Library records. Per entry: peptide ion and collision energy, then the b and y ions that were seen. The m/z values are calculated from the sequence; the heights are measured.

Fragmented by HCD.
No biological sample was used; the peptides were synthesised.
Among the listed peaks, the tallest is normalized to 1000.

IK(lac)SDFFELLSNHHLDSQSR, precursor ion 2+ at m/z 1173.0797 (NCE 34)
[
mz[175.119] = 430 = y_1
mz[262.151] = 162 = y_2
mz[314.207] = 242 = b_2
mz[477.242] = 1000 = y_4
mz[592.269] = 303 = y_5
mz[663.335] = 195 = b_5
mz[705.353] = 314 = y_6
mz[842.411] = 542 = y_7
mz[939.446] = 132 = b_7
mz[979.470] = 186 = y_8
mz[1093.513] = 131 = y_9
mz[1180.545] = 518 = y_10
mz[1293.629] = 329 = y_11
mz[1406.714] = 222 = y_12
mz[1535.756] = 195 = y_13
]

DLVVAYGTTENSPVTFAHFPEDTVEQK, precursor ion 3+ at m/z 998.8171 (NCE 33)
[
mz[147.113] = 67 = y_1
mz[229.118] = 1000 = b_2
mz[275.171] = 112 = y_2
mz[328.187] = 943 = b_3
mz[404.214] = 120 = y_3
mz[427.255] = 267 = b_4
mz[498.292] = 184 = b_5
mz[503.282] = 59 = y_4
mz[604.330] = 130 = y_5
mz[661.356] = 23 = b_6
mz[719.357] = 77 = y_6
mz[774.870] = 21 = y_13(2+)
mz[872.931] = 84 = y_15(2+)
mz[916.447] = 41 = y_16(2+)
mz[945.452] = 511 = y_8
mz[973.468] = 71 = y_17(2+)
mz[1037.990] = 43 = y_18(2+)
mz[1088.513] = 73 = y_19(2+)
mz[1092.521] = 213 = y_9
mz[1139.037] = 17 = y_20(2+)
mz[1167.548] = 153 = y_21(2+)
mz[1229.580] = 151 = y_10
mz[1249.079] = 88 = y_22(2+)
mz[1250.590] = 44 = b_12
mz[1284.598] = 62 = y_23(2+)
mz[1300.617] = 128 = y_11
mz[1334.132] = 23 = y_24(2+)
mz[1447.685] = 62 = y_12
mz[1548.733] = 81 = y_13
mz[1744.854] = 125 = y_15
mz[1831.886] = 33 = y_16
mz[1945.929] = 19 = y_17
]

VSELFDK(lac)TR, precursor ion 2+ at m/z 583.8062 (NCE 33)
[
mz[175.119] = 620 = y_1
mz[187.108] = 204 = b_2
mz[276.167] = 87 = y_2
mz[316.150] = 138 = b_3
mz[476.283] = 290 = y_3
mz[591.310] = 500 = y_4
mz[738.378] = 1000 = y_5
mz[851.462] = 565 = y_6
mz[980.505] = 497 = y_7
mz[1067.537] = 483 = y_8
]